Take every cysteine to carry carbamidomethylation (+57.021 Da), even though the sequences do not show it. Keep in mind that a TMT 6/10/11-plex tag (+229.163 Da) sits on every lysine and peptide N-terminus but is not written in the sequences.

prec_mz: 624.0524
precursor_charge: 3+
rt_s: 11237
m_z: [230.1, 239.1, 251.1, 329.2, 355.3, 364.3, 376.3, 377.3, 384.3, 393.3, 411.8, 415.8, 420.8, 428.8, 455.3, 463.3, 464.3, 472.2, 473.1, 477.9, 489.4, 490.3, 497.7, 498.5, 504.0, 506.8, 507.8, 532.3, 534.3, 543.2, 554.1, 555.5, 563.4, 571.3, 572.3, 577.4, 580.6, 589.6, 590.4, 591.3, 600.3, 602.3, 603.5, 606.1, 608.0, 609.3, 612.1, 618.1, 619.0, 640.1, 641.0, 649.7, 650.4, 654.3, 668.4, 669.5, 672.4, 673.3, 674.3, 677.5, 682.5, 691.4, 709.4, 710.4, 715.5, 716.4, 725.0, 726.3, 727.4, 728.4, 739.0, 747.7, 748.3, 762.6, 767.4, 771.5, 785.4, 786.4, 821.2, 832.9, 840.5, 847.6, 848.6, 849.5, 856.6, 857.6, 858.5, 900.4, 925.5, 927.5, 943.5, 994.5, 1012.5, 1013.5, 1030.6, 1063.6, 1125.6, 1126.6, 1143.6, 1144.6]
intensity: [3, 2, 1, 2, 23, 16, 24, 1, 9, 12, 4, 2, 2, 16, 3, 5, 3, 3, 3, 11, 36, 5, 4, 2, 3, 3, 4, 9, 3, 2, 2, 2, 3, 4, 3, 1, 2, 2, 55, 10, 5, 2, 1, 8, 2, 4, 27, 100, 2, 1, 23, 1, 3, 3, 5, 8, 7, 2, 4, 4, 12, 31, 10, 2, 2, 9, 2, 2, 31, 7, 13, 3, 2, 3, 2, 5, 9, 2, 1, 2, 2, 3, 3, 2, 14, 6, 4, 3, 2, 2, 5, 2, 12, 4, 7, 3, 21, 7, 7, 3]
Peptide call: VLETLASSLHTLK
Confidence: almost certain
Theoretical neutral mass: 1869.1341 Da
Precursor error: +0.7 ppm
Explained intensity: 69%
Bonds covered: 11 of 12
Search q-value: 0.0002
Neutral mass: 1869.135 Da
Order not fixed by the main ion series: L2-E3
Identified fragments: 618.1 (parent-H2O³⁺); 590.4 (y3); 489.4 (y2); 727.4 (y4); 691.4 (b11²⁺); 376.3 (y1); 641.0 (b10²⁺); 1125.6 (b9-H2O); 364.3 (y4²⁺); 428.8 (b6²⁺); 856.6 (b6); 739.0 (b12-H2O²⁺); 1012.5 (b8-H2O); 682.5 (b11-H2O²⁺); 393.3 (b5²⁺); 709.4 (y4-H2O); 591.3 (y3 M+1); 785.4 (b5); 1143.6 (b9); 1126.6 (b9-H2O M+1); 728.4 (y4 M+1); 672.4 (b4); 1030.6 (b8); 857.6 (b6 M+1); 771.5 (y12²⁺); 490.3 (y2 M+1); 943.5 (b7); 571.3 (b3); 507.8 (y7²⁺); 1013.5 (b8-H2O M+1); 654.3 (b4-H2O); 650.4 (y10²⁺); 1144.6 (b9 M+1); 840.5 (y5); 329.2 (b1); 925.5 (b7-H2O); 673.3 (b4 M+1); 786.4 (b5 M+1); 927.5 (y6); 377.3 (y1 M+1)

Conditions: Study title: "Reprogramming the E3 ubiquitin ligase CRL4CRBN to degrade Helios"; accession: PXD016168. The analysed material came from Homo sapiens. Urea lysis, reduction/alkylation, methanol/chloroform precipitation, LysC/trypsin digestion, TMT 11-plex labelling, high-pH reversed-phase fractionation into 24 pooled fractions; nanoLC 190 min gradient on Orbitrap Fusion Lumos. Experimental condition: run type: fraction series; strain: Jurkat; material: cells; health: T-cell acute lymphoblastic leukemia cell line; time: 4 hours; tmt channels: vehicle (DMSO) x3, ALV1 1 µM, ALV2 1 µM; fraction: 4. Digest: trypsin. The instrument was Orbitrap Fusion Lumos, and the fragmentation method was CID. Fragments were measured at unit resolution, so match them within 0.5 m/z.